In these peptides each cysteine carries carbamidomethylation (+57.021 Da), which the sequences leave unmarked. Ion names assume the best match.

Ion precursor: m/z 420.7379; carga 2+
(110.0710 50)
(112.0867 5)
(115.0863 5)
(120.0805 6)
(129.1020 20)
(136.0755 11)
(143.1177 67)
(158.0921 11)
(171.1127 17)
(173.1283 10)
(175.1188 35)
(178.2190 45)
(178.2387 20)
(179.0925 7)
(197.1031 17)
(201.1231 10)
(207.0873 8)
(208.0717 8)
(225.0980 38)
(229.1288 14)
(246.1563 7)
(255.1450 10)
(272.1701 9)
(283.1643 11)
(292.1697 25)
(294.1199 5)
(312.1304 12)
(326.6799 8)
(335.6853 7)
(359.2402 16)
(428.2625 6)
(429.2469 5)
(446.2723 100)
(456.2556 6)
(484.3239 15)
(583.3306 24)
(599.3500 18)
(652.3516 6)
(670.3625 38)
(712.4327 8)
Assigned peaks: 175.1188 y1 +R; 246.1563 y2 +A; 359.2402 y3 +L; 446.2723 y4 +S; 583.3306 y5 +H; 292.1697 y5^2; 670.3625 y6 +S; 335.6853 y6^2; 171.1127 b2 +GL; 158.0921 y1-NH3; 229.1288 y2-NH3; 428.2625 y4-H2O; 429.2469 y4-NH3; 283.1643 y5-H2O^2; 652.3516 y6-H2O; 326.6799 y6-H2O^2; 143.1177 a2; 173.1283 LS-CO internal; 197.1031 SH-CO internal; 201.1231 LS internal; 207.0873 SH-H2O internal; 225.0980 SH internal; 294.1199 SHS-H2O internal; 312.1304 SHS internal; 110.0710 immonium H; 112.0867 immonium R-NH3
Shortlist:
  GLSHSLAR | secure
Modifications: none
Theoretical neutral mass: 839.4613 Da
Matched intensity: 75%
Precursor neutral mass: 839.461 Da
Peptide ends: one end was not made by the enzyme

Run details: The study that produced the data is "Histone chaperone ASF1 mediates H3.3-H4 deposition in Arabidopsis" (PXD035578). Material from Arabidopsis thaliana was analysed. The sample: strain: Col-0; method: IP-MS, 140 min gradient, Orbitrap. Protease for the digest: trypsin. Fragment ions were generated by HCD.